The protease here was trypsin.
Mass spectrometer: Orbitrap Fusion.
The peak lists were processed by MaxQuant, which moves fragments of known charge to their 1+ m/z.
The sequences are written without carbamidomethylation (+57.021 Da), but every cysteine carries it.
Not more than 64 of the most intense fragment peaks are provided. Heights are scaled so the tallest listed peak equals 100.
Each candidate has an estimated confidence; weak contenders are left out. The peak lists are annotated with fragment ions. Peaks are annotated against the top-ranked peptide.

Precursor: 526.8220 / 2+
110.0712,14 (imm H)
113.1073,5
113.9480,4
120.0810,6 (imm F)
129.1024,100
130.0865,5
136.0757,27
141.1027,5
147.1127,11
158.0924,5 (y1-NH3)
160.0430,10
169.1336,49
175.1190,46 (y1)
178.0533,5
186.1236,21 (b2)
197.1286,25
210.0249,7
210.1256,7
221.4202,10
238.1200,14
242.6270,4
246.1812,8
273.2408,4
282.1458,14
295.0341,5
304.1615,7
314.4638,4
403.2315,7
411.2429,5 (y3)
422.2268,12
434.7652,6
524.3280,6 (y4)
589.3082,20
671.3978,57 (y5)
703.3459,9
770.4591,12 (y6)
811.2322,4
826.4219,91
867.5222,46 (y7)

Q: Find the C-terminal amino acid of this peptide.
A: Arginine [R].

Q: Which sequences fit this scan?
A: GKPVFIVHR
P(correct): 99%